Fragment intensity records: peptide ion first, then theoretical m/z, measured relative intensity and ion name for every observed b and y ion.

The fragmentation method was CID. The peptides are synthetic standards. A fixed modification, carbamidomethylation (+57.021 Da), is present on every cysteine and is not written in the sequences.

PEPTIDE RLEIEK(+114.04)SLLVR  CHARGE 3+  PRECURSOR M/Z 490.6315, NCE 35
> 175.1190/10.00 [y1]
> 200.1212/2.00 [b3++]
> 250.6814/1.00 [y4++]
> 270.1924/5.00 [b2]
> 274.1874/25.00 [y2]
> 294.1974/3.00 [y5++]
> 321.1845/2.00 [b5++]
> 387.2714/81.01 [y3]
> 399.2350/32.01 [b3]
> 415.2664/40.99 [y6++]
> 442.2534/56.01 [b6++]
> 479.7876/15.00 [y7++]
> 485.7694/3.00 [b7++]
> 500.3555/49.00 [y4]
> 512.3191/49.00 [b4]
> 536.3297/23.00 [y8++]
> 542.3115/27.00 [b8++]
> 587.3875/100.00 [y5]
> 598.8535/13.00 [b9++]
> 600.8510/3.00 [y9++]
> 641.3617/70.02 [b5]
> 648.3877/10.00 [b10++]
> 657.3930/2.00 [y10++]
> 829.5254/5.00 [y6]
> 883.4996/4.00 [b6]
> 958.5680/1.00 [y7]
> 970.5316/2.00 [b7]

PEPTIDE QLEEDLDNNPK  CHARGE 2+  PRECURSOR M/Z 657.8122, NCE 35
> 242.1499/9.00 [b2]
> 244.1656/21.00 [y2]
> 358.2085/14.00 [y3]
> 371.1925/7.00 [b3]
> 472.2514/37.99 [y4]
> 500.2351/4.00 [b4]
> 537.2409/9.00 [y9++]
> 587.2784/100.00 [y5]
> 593.7830/2.00 [y10++]
> 615.2620/5.00 [b5]
> 700.3624/50.00 [y6]
> 728.3461/5.00 [b6]
> 815.3893/79.00 [y7]
> 843.3730/7.00 [b7]
> 944.4319/50.00 [y8]
> 957.4160/2.00 [b8]
> 1071.4589/5.00 [b9]
> 1073.4746/48.00 [y9]
> 1186.5586/2.00 [y10]

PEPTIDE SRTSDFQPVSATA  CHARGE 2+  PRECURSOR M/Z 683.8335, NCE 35
> 244.1404/2.00 [b2]
> 262.1397/2.00 [y3]
> 349.1718/4.00 [y4]
> 509.7513/2.00 [b9++]
> 545.2930/56.98 [y6]
> 547.2471/6.00 [b5]
> 553.2673/5.00 [b10++]
> 588.7858/24.00 [b11++]
> 639.3097/100.00 [b12++]
> 673.3515/2.00 [y7]
> 694.3155/8.00 [b6]
> 820.4199/3.00 [y8]
> 822.3741/83.01 [b7]
> 1018.4952/37.99 [b9]
> 1105.5272/10.00 [b10]
> 1123.5266/2.00 [y11]
> 1176.5643/18.99 [b11]